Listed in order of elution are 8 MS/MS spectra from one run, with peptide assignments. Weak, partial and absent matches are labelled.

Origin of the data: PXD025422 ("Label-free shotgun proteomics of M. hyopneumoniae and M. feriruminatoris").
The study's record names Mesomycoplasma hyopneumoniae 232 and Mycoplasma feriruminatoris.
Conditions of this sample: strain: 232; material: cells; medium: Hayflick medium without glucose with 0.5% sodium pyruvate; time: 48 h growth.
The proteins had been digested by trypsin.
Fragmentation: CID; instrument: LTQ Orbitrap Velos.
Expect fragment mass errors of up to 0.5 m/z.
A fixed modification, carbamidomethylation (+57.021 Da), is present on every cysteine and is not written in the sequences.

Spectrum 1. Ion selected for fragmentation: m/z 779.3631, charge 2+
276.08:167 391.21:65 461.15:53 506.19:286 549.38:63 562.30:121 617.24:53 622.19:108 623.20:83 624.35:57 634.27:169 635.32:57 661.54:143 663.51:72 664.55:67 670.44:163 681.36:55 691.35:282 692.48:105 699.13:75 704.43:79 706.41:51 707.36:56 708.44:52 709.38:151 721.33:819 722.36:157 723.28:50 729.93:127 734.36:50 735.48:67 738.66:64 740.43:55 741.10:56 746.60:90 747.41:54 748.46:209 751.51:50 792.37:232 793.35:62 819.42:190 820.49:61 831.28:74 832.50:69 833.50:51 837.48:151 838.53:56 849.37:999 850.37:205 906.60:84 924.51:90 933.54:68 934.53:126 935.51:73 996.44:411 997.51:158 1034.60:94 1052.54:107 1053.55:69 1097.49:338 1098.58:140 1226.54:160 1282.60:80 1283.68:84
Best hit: AFLETFGASQN[Deamidated]DTR
ID confidence: 0.95
Formula: C67H100N18O25; Monoisotopic mass: 1556.7107 Da; Organism: Mesomycoplasma hyopneumoniae
Fragment ions: 276.08 [y2], 391.21 [y3], 461.15 [b4], 506.19 [y4], 549.38 [y10++], 562.30 [b5], 617.24 [y5-NH3], 634.27 [y5], 635.32 [y5 iso1], 661.54 [y12-H2O++], 670.44 [y12++], 681.36 [a6], 691.35 [b6-H2O], 692.48 [b6-H2O iso1], 709.38 [b6], 721.33 [y6], 722.36 [y6 iso1], 748.46 [b7-H2O], 792.37 [y7], 793.35 [y7 iso1], 819.42 [b8-H2O], 820.49 [b8-H2O iso1], 831.28 [y8-H2O], 837.48 [b8], 838.53 [b8 iso1], 849.37 [y8], 850.37 [y8 iso1], 924.51 [b9], 996.44 [y9], 997.51 [y9 iso1], 1034.60 [b10-H2O], 1052.54 [b10], 1053.55 [b10 iso1], 1097.49 [y10], 1098.58 [y10 iso1], 1226.54 [y11], 1282.60 [b12]

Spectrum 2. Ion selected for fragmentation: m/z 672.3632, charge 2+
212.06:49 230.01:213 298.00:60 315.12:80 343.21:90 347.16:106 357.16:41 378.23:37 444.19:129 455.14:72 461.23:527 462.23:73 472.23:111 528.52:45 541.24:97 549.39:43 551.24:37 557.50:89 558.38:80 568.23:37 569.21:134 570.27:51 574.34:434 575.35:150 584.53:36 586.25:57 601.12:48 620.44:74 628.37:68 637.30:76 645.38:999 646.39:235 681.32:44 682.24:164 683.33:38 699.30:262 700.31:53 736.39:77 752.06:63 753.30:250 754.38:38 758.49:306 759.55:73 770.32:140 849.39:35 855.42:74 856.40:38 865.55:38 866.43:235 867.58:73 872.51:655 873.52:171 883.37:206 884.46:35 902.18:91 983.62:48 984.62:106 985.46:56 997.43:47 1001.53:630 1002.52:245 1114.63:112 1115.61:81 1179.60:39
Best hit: N[Deamidated]NIENLAINSLK
ID confidence: 0.65
Also possible: NN[Deamidated]IENLAINSLK (0.35)
Organism: Mesomycoplasma hyopneumoniae
Fragment ions, taking the likeliest candidate: 212.06 [b2-H2O], 230.01 [b2], 315.12 [a3], 343.21 [b3], 347.16 [y3], 444.19 [a4 or y4-NH3], 455.14 [b4-NH3], 461.23 [y4], 462.23 [y4 iso1], 472.23 [b4], 568.23 [b5-H2O], 569.21 [b5-NH3], 570.27 [b5-NH3 iso1], 574.34 [y5], 575.35 [y5 iso1], 586.25 [b5], 628.37 [y6-NH3], 645.38 [y6], 646.39 [y6 iso1], 681.32 [b6-H2O], 682.24 [b6-NH3], 683.33 [b6-NH3 iso1], 699.30 [b6], 700.31 [b6 iso1], 753.30 [b7-NH3], 754.38 [b7-NH3 iso1], 758.49 [y7], 759.55 [y7 iso1], 770.32 [b7], 865.55 [b8-H2O], 866.43 [b8-NH3], 867.58 [b8-NH3 iso1], 872.51 [y8], 873.52 [y8 iso1], 883.37 [b8], 884.46 [b8 iso1], 983.62 [y9-H2O], 997.43 [b9], 1001.53 [y9], 1002.52 [y9 iso1], 1114.63 [y10], 1115.61 [y10 iso1], 1179.60 [b11-H2O]

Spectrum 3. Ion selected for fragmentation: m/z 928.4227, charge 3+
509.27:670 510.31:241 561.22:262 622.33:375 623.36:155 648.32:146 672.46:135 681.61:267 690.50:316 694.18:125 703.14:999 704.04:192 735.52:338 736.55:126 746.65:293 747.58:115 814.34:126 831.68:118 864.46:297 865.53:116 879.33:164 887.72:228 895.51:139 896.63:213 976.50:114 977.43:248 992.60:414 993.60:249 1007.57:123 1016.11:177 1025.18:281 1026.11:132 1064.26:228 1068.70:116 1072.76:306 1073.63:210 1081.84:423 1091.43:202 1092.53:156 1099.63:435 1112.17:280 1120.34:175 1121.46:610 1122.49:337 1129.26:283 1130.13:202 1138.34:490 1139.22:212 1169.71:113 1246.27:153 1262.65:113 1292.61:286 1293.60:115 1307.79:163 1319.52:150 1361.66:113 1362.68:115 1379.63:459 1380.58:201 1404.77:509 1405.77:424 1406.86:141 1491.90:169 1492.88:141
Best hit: RN[Deamidated]SSN[Deamidated]SGGSQNSNSPWEQEIISQFK
ID confidence: 0.60
Also possible: RN[Deamidated]SSNSGGSQN[Deamidated]SNSPWEQEIISQFK (0.10); RNSSN[Deamidated]SGGSQN[Deamidated]SNSPWEQEIISQFK (0.10)
Fragment ions, taking the likeliest candidate: 509.27 [y4], 510.31 [y4 iso1], 561.22 [b5], 622.33 [y5], 623.36 [y5 iso1], 648.32 [b6], 690.50 [b14++], 703.14 [y11++], 735.52 [y6], 736.55 [y6 iso1], 746.65 [y12++], 864.46 [y7], 865.53 [y7 iso1], 896.63 [b17++], 977.43 [b10], 992.60 [y8], 993.60 [y8 iso1], 1016.11 [b19-H2O++], 1025.18 [b19++], 1068.70 [y19++], 1081.84 [b20++], 1091.43 [b11], 1092.53 [b11 iso1], 1112.17 [y20++], 1121.46 [y9], 1122.49 [y9 iso1], 1129.26 [b21-H2O++], 1138.34 [b21++], 1169.71 [y21++], 1292.61 [b13], 1293.60 [b13 iso1], 1307.79 [y10], 1379.63 [b14], 1380.58 [b14 iso1], 1404.77 [y11], 1405.77 [y11 iso1], 1491.90 [y12], 1492.88 [y12 iso1]

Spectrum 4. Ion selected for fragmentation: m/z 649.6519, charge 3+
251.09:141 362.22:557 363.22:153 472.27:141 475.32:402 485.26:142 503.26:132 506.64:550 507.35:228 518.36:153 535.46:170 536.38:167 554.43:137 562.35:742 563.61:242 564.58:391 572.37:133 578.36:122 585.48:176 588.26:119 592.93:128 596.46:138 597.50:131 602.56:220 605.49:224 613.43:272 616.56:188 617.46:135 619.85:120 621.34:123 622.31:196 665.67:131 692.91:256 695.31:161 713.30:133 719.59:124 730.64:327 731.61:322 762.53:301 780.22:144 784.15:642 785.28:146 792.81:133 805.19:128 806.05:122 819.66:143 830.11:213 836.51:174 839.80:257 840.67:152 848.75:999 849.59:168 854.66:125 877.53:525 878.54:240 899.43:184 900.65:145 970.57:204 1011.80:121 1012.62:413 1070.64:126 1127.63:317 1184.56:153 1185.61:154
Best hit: SYSFDLADAVDLSSLSQK with an M+1 precursor
ID confidence: 0.99
Formula: C85H132N20O32; Monoisotopic mass: 1944.9317 Da; Organism: Mesomycoplasma hyopneumoniae
Fragment ions: 251.09 [b2], 362.22 [y3], 363.22 [y3 iso1], 475.32 [y4], 485.26 [b4], 535.46 [b10++], 562.35 [y5], 592.93 [b11++], 692.91 [b13++], 695.31 [b6-H2O], 713.30 [b6], 762.53 [y7], 784.15 [b15-H2O++], 792.81 [b15++], 805.19 [y15++], 836.51 [b16++], 848.75 [y16++], 877.53 [y8], 878.54 [y8 iso1], 899.43 [b8], 970.57 [b9], 1184.56 [b11]

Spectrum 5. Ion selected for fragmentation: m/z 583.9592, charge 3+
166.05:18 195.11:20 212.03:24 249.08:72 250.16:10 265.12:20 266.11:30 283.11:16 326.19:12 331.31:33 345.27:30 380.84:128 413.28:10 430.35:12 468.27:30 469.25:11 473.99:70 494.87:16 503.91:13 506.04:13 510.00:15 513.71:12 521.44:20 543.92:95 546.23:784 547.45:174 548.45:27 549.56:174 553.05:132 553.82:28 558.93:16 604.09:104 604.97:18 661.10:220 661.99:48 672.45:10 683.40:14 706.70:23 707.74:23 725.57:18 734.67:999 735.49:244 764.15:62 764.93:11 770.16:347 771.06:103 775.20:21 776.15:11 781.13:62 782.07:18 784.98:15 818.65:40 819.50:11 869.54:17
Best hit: NPAFNLFWAGWDRR
ID confidence: 0.99
Formula: C83H112N24O19; Monoisotopic mass: 1748.8536 Da; Organism: Achromobacter lyticus; Peptide ends: one end was not made by the enzyme
Fragment ions: 212.03 [b2], 266.11 [b3-NH3], 331.31 [y2], 345.27 [y5++], 380.84 [y6++], 473.99 [y7++], 543.92 [b5], 546.23 [y13+++], 604.09 [y9++], 661.10 [y10++], 734.67 [y11++], 770.16 [y12++], 818.65 [y13++]

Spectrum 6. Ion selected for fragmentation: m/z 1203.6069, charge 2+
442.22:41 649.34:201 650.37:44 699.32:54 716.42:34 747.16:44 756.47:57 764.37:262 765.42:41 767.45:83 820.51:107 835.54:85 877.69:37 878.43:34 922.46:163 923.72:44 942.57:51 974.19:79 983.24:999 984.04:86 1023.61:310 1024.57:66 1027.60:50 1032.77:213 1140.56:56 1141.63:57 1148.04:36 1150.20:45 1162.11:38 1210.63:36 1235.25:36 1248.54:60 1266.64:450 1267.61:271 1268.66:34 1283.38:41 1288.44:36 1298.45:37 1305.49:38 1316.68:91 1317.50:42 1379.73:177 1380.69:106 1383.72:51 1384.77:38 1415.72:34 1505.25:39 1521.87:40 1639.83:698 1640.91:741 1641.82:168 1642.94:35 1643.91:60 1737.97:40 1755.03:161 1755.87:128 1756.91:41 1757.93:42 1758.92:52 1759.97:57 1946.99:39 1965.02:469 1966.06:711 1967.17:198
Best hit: EGGVVPLDPYLGWTSAN[Deamidated]NFLQK
ID confidence: 0.50
Also possible: EGGVVPLDPYLGWTSANN[Deamidated]FLQK (0.30); EGGVVPLDPYLGWTSANNFLQ[Deamidated]K (0.15)
Organism: Mesomycoplasma hyopneumoniae
Fragment ions, taking the likeliest candidate: 442.22 [b5], 649.34 [y5], 650.37 [y5 iso1], 764.37 [y6], 765.42 [y6 iso1], 767.45 [b8], 820.51 [y14++], 835.54 [y7], 922.46 [y8], 983.24 [y17++], 1023.61 [y9], 1024.57 [y9 iso1], 1027.60 [b10], 1032.77 [y18++], 1140.56 [b11], 1248.54 [y11-H2O], 1266.64 [y11], 1267.61 [y11 iso1], 1379.73 [y12], 1380.69 [y12 iso1], 1383.72 [b13], 1384.77 [b13 iso1], 1639.83 [y14], 1640.91 [y14 iso1], 1737.97 [y15-NH3], 1755.03 [y15], 1755.87 [y15 iso1], 1946.99 [y17-H2O], 1965.02 [y17]

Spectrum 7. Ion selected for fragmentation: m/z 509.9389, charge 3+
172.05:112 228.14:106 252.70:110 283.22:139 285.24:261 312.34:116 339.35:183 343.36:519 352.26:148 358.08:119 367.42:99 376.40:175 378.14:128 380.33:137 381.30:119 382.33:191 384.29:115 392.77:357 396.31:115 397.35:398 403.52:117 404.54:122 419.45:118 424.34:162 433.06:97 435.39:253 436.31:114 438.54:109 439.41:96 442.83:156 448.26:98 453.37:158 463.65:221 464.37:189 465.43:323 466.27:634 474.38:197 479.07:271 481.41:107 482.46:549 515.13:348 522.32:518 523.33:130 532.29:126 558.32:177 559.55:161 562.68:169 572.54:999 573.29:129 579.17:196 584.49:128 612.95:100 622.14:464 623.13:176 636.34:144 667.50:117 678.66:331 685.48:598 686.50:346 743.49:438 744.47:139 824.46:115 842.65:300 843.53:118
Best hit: GNLVDPFVYSFIR with an M+1 precursor
ID confidence: 0.99
Formula: C73H107N17O19; Monoisotopic mass: 1525.7929 Da; Organism: Mesomycoplasma hyopneumoniae
Fragment ions: 285.24 [b3], 343.36 [y5++], 384.29 [b4], 392.77 [y6++], 435.39 [y3], 466.27 [y7++], 515.13 [y8++], 522.32 [y4], 523.33 [y4 iso1], 572.54 [y9++], 622.14 [y10++], 667.50 [y5-H2O], 678.66 [y11++], 685.48 [y5], 686.50 [y5 iso1], 743.49 [b7], 744.47 [b7 iso1], 842.65 [b8], 843.53 [b8 iso1]

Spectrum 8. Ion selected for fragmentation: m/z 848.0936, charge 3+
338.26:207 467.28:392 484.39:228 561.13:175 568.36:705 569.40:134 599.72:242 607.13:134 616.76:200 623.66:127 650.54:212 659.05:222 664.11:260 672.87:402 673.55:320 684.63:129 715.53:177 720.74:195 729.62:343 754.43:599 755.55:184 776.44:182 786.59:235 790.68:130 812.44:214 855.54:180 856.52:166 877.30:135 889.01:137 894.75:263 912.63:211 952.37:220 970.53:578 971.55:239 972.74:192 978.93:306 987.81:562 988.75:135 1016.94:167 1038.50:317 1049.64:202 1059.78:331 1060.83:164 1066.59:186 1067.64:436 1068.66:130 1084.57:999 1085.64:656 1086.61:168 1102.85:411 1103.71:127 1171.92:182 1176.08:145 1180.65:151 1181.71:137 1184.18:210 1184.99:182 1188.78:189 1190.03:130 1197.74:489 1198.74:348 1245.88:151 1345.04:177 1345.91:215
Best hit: KNQISLDLFEGVLNDTWTEYR with an M+1 precursor
ID confidence: 0.90
Also possible: KNQISLDLFEGVLN[Deamidated]DTWTEYR (0.05)
Formula: C114H173N29O37; Monoisotopic mass: 2540.2547 Da; Organism: Mesomycoplasma hyopneumoniae
Fragment ions, taking the likeliest candidate: 338.26 [y2], 467.28 [y3], 484.39 [b4], 568.36 [y4], 569.40 [y4 iso1], 623.66 [b11++], 664.11 [b12-H2O++], 672.87 [b12++], 684.63 [b6], 729.62 [b13++], 754.43 [y5], 755.55 [y5 iso1], 786.59 [b14++], 855.54 [y6], 894.75 [b16++], 912.63 [b8], 970.53 [y7], 971.55 [y7 iso1], 987.81 [b17++], 1038.50 [b18++], 1059.78 [b9], 1060.83 [b9 iso1], 1066.59 [y8-H2O], 1084.57 [y8], 1085.64 [y8 iso1], 1102.85 [b19++], 1180.65 [y9-NH3], 1181.71 [y9-NH3 iso1], 1184.18 [b20++], 1188.78 [b10], 1197.74 [y9], 1198.74 [y9 iso1], 1245.88 [b11]